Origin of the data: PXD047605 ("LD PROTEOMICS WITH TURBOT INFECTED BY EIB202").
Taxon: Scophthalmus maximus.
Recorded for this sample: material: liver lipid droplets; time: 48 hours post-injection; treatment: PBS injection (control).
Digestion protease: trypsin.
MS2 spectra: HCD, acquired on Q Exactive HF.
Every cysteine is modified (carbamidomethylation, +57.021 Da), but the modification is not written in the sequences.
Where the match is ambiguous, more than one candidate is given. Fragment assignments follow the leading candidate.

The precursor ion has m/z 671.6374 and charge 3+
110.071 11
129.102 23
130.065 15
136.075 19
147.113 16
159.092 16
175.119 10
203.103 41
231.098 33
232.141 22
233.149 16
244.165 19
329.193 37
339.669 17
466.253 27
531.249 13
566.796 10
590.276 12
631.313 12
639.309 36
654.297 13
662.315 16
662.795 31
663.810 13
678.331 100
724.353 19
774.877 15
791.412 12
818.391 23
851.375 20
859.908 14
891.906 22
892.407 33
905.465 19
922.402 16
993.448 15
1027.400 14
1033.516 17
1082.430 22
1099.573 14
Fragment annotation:
| m/z | ion |
|---|---|
| 678.33 | y6 |
| 203.10 | a2 |
| 329.19 | y3 |
| 231.10 | b2 |
| 892.41 | y16^2 iso1 |
| 466.25 | y4 |
| 818.39 | y15^2 |
| 891.91 | y16^2 |
| 232.14 | y2 |
| 905.47 | y8 |
| 724.35 | y13^2 |
| 339.67 | y6^2 |
| 1033.52 | y9 |
| 774.88 | y14^2 |
| 859.91 | y16-CH4SO^2 |
| 791.41 | y7 |
| 631.31 | y11^2 |
| 110.07 | imm. H |
| 175.12 | y1 |
| 566.80 | y10^2 |
Best match: TEM[+15.9949]STGEEVQNLPDHPGR, confident
Molecular formula: C81H129N25O33S
Matched intensity: 58%
Bonds covered: 14 of 17
Residues whose order the peaks leave open: T1-E2, G6-E7, P13-D14